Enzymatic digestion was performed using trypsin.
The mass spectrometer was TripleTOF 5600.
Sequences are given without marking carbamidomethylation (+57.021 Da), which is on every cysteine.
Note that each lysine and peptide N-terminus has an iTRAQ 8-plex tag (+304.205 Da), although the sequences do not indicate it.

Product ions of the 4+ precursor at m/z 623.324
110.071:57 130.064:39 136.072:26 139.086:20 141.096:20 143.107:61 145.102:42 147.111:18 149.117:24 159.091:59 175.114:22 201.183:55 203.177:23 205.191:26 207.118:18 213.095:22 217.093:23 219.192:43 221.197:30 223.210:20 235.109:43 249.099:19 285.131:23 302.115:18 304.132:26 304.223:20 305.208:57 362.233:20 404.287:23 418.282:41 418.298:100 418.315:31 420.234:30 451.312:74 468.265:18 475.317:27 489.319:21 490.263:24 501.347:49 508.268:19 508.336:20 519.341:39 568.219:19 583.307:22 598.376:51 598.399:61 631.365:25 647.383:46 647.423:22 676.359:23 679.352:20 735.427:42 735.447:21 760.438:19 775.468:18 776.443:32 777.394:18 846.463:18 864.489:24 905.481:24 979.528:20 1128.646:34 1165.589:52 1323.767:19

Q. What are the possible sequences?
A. LTQEESFSVWDEHFK
Match confidence: 0.99

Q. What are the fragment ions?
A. y1 (451.312); y2 (598.376); y3 (735.447); y4 (864.489); y5 (979.528); y5^2+ (490.263); y6 (1165.589); y6^2+ (583.307); y8^2+ (676.359); b1 (418.298); b2 (519.341); b4 (776.443); b5 (905.481); y4-H2O (846.463); int. WDEH (568.219); imm H (110.071); imm W (159.091)

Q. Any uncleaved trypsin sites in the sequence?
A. No missed sites.

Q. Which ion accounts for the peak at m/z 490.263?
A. m/z 490.263 is labelled y5^2+, which refers to the last 5 residues (DEHFK), charge 2+.